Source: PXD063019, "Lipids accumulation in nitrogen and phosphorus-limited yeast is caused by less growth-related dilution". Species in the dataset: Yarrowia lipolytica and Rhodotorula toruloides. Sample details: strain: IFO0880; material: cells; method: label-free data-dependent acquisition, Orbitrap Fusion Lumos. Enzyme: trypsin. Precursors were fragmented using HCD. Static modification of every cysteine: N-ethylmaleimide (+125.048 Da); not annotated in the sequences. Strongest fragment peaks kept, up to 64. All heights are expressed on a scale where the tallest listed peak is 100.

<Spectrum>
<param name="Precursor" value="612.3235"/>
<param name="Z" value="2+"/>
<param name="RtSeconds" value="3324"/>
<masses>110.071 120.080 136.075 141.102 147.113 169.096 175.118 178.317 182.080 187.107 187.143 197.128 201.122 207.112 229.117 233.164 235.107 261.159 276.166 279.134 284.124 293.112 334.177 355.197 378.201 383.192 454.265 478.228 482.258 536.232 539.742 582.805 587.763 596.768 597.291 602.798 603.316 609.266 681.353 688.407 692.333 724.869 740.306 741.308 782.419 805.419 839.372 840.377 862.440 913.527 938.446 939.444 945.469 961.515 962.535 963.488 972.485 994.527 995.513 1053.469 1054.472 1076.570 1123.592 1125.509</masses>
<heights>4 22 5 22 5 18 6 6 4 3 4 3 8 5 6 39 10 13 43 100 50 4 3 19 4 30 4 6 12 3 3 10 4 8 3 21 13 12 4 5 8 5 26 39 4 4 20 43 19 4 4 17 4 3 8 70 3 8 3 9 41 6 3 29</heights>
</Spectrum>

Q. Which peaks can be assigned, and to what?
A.
mz,ion
182.080,y1 +Y
536.232,y4 +PQE
692.333,y5 +R
805.419,y6 +I
862.440,y7 +G
963.488,y8 +T
1076.570,y9 +L
261.159,b2 +FL
688.407,b6
913.527,b8 +PQ
293.112,y2-H2O
945.469,y8-H2O
233.164,a2
603.316,precursor-H2O++
120.080,imm. F
136.075,imm. Y

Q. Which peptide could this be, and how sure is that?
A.
1) FLTGIRPQEY | 99%

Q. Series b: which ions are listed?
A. b2, b6 and b8.

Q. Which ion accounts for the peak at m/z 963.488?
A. That peak, m/z 963.488, is y8: the last 8 residues (TGIRPQEY), charge 1+.

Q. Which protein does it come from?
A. DNA-directed RNA polymerase subunit (RHTO0S_03e08702g, A0A061AMJ1, Rhodotorula toruloides), residues 1075 to 1084 (shared; other genes: 3).